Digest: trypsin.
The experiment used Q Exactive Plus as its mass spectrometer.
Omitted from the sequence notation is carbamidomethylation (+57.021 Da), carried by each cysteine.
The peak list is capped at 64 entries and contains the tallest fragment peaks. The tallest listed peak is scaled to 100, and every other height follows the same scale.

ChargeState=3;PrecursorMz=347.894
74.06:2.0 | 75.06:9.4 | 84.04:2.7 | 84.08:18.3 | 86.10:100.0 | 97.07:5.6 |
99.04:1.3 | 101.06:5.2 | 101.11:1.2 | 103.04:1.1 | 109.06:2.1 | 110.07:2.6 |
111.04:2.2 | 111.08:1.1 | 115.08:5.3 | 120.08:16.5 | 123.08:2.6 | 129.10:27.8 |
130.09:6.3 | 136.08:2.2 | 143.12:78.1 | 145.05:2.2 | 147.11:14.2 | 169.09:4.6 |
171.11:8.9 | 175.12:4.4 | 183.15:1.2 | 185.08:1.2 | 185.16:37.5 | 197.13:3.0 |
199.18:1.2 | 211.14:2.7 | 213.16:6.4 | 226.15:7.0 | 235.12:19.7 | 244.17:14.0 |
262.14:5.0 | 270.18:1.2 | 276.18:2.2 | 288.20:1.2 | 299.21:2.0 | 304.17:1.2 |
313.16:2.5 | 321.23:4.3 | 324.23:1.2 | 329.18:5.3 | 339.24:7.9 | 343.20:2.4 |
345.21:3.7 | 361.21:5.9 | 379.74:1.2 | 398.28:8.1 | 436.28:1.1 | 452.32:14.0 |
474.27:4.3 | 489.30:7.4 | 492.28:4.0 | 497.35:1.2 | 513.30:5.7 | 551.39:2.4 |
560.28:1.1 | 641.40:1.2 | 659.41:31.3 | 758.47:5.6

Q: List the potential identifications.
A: GILVGIKVDK
Certainty: 0.99

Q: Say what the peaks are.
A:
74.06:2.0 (y1^2) | 75.06:9.4 (unknown) | 84.04:2.7 (unknown) | 84.08:18.3 (imm. K-NH3) | 86.10:100.0 (imm. L/I) | 97.07:5.6 (unknown) |
99.04:1.3 (unknown) | 101.06:5.2 (unknown) | 101.11:1.2 (imm. K) | 103.04:1.1 (unknown) | 109.06:2.1 (unknown) | 110.07:2.6 (unknown) |
111.04:2.2 (unknown) | 111.08:1.1 (unknown) | 115.08:5.3 (unknown) | 120.08:16.5 (unknown) | 123.08:2.6 (unknown) | 129.10:27.8 (y1-H2O) |
130.09:6.3 (y1-NH3) | 136.08:2.2 (unknown) | 143.12:78.1 (a2) | 145.05:2.2 (unknown) | 147.11:14.2 (y1) | 169.09:4.6 (unknown) |
171.11:8.9 (b2) | 175.12:4.4 (unknown) | 183.15:1.2 (unknown) | 185.08:1.2 (unknown) | 185.16:37.5 (internal-LV-CO) | 197.13:3.0 (unknown) |
199.18:1.2 (unknown) | 211.14:2.7 (unknown) | 213.16:6.4 (internal-LV) | 226.15:7.0 (unknown) | 235.12:19.7 (unknown) | 244.17:14.0 (unknown) |
262.14:5.0 (y2) | 270.18:1.2 (internal-LVG) | 276.18:2.2 (unknown) | 288.20:1.2 (unknown) | 299.21:2.0 (internal-GIK) | 304.17:1.2 (unknown) |
313.16:2.5 (unknown) | 321.23:4.3 (unknown) | 324.23:1.2 (unknown) | 329.18:5.3 (unknown) | 339.24:7.9 (unknown) | 343.20:2.4 (y3-H2O) |
345.21:3.7 (unknown) | 361.21:5.9 (y3) | 379.74:1.2 (y7^2) | 398.28:8.1 (internal-VGIK) | 436.28:1.1 (y8^2) | 452.32:14.0 (unknown) |
474.27:4.3 (unknown) | 489.30:7.4 (y4) | 492.28:4.0 (unknown) | 497.35:1.2 (unknown) | 513.30:5.7 (unknown) | 551.39:2.4 (unknown) |
560.28:1.1 (unknown) | 641.40:1.2 (y6-H2O) | 659.41:31.3 (y6) | 758.47:5.6 (y7)